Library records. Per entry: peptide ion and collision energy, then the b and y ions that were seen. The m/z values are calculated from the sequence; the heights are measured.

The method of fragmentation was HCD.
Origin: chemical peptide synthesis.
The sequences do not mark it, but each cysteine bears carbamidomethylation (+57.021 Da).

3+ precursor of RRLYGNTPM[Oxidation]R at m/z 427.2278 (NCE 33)
157.108,2639 (b2++)
175.119,9999 (y1)
295.182,1053 (b4++)
322.154,543 (y2)
323.693,1149 (b5++)
380.714,3750 (b6++)
419.207,3264 (y3)
431.238,7216 (b7++)
479.764,1180 (b8++)
520.255,666 (y4)
553.282,1319 (b9++)
562.287,648 (y9++)
646.378,1163 (b5)

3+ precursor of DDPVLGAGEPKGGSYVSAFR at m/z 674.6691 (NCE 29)
175.119,355 (y1)
231.061,593 (b2)
322.187,162 (y2)
328.114,2780 (b3)
427.182,1953 (b4)
480.257,531 (y4)
536.283,483 (y10++)
540.266,836 (b5)
540.272,836 (b11++)
579.325,284 (y5)
584.809,4084 (y11++)
597.288,402 (b6)
597.293,402 (b13++)
649.330,195 (y12++)
677.841,1418 (y13++)
713.360,1489 (y14++)
741.870,9291 (y15++)
798.412,9999 (y16++)
829.420,235 (y7)
847.947,1876 (y17++)
886.442,427 (y8)
896.473,2176 (y18++)
943.463,1737 (y9)
1071.558,313 (y10)
1168.611,1700 (y11)

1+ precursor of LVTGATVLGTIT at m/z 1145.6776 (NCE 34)
213.160,4106 (b2)
233.150,630 (y2)
314.207,3747 (b3)
334.197,86 (y3)
371.229,2780 (b4)
442.266,5302 (b5)
504.303,400 (y5)
543.314,9999 (b6)
642.382,3518 (b7)
755.466,1200 (b8)
812.488,378 (b9)
913.535,140 (b10)

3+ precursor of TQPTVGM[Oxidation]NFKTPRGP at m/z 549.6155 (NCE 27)
116.071,133 (y1)
173.092,10 (y2)
230.114,2822 (b2)
329.193,10 (y3)
426.246,403 (y4)
458.754,8 (y8++)
527.294,279 (y5)
532.271,37 (y9++)
560.776,457 (b10++)
560.782,457 (y10++)
610.316,620 (y11++)
655.389,130 (y6)
659.827,14 (b12++)
660.840,579 (y12++)
709.366,9999 (y13++)
802.457,38 (y7)
1063.535,13 (y9)
1120.546,63 (b10)
1120.557,63 (y10)

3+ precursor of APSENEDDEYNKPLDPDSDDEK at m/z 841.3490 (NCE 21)
147.113,1045 (y1)
169.097,2151 (b2)
276.155,3617 (y2)
385.172,1620 (b4)
391.182,838 (y3)
403.164,754 (y7++)
565.746,2795 (y10++)
593.241,2290 (y5)
628.257,656 (b6)
629.794,1280 (y11++)
686.815,1144 (y12++)
743.284,952 (b7)
745.307,731 (b13++)
768.347,1187 (y13++)
801.850,1541 (b14++)
805.321,9999 (y7)
832.868,3189 (y14++)
858.311,1291 (b8)
859.363,8156 (b15++)
890.381,1982 (y15++)
920.348,1705 (y8)
947.895,1561 (y16++)
965.403,1096 (b17++)
987.354,1765 (b9)
1066.432,891 (b19++)
1069.438,2839 (y18++)
1123.946,3113 (b20++)
1130.485,8169 (y10)
1150.417,1741 (b10)
1177.475,6443 (y20++)
1264.460,1747 (b11)
1392.555,1115 (b12)

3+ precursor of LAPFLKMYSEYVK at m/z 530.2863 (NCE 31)
147.113,2427 (y1)
185.128,3733 (b2)
246.181,1014 (y2)
394.695,179 (y6++)
409.245,987 (y3)
429.250,145 (b4)
524.263,1927 (y8++)
538.287,652 (y4)
580.805,2586 (y9++)
625.319,2757 (y5)
654.339,5646 (y10++)
702.865,9999 (y11++)
738.384,1519 (y12++)
788.383,2882 (y6)
919.423,4615 (y7)
1047.518,2694 (y8)
1160.602,2174 (y9)
1307.670,364 (y10)

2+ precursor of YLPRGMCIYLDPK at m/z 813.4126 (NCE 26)
147.113,461 (y1)
244.166,9999 (y2)
277.155,164 (b2)
359.193,364 (y3)
577.778,92 (b9++)
635.340,128 (y5)
675.339,461 (y11++)
991.485,290 (b8)
1096.517,115 (y9)
1154.549,259 (b9)
1267.633,564 (b10)
1349.670,101 (y11)
1382.660,9193 (b11)

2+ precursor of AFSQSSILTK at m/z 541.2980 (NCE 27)
147.113,595 (y1)
219.113,4231 (b2)
248.160,1058 (y2)
306.145,937 (b3)
361.245,821 (y3)
388.729,270 (y7++)
432.245,830 (y8++)
434.203,313 (b4)
474.329,254 (y4)
505.779,1898 (y9++)
521.235,109 (b5)
561.361,1047 (y5)
648.393,5732 (y6)
721.352,73 (b7)
776.451,2445 (y7)
834.436,108 (b8)
863.483,9999 (y8)
935.483,73 (b9)
1010.552,157 (y9)

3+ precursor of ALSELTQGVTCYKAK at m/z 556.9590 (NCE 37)
147.113,1451 (y1)
185.128,5454 (b2)
218.150,2267 (y2)
346.245,2318 (y3)
385.697,660 (y6++)
509.308,2585 (y4)
578.295,875 (y10++)
669.339,2649 (y5)
770.387,7148 (y6)
869.455,612 (y7)
926.476,9999 (y8)
1054.535,2793 (y9)
1155.583,2863 (y10)

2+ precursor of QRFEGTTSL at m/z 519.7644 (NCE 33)
132.102,5976 (y1)
219.134,9999 (y2)
281.143,229 (b4++)
285.167,1349 (b2)
309.653,386 (b5++)
320.182,518 (y3)
360.177,629 (b6++)
432.235,373 (b3)
561.278,2649 (b4)
618.299,3039 (b5)
719.347,5512 (b6)
820.395,5082 (b7)
907.427,3398 (b8)

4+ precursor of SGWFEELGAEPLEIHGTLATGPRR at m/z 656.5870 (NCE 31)
145.061,181 (b2)
175.119,809 (y1)
331.140,3537 (b3)
355.869,144 (y10+++)
393.563,157 (y11+++)
436.259,112 (y8++)
436.577,127 (y12+++)
464.770,1019 (y9++)
474.272,208 (y13+++)
478.208,839 (b4)
506.623,6659 (y14+++)
533.299,1750 (y10++)
549.637,241 (y15+++)
573.316,185 (y16+++)
589.841,1380 (y11++)
592.323,1588 (y17+++)
607.251,438 (b5)
630.018,712 (y18+++)
654.363,1495 (y12++)
657.379,7968 (y6)
710.905,785 (y13++)
736.294,393 (b6)
759.431,9999 (y14++)
823.952,1476 (y15++)
849.378,206 (b7)
859.471,1120 (y16++)
887.982,4428 (y17++)
928.532,266 (y9)
944.524,1252 (y18++)
1009.045,645 (y19++)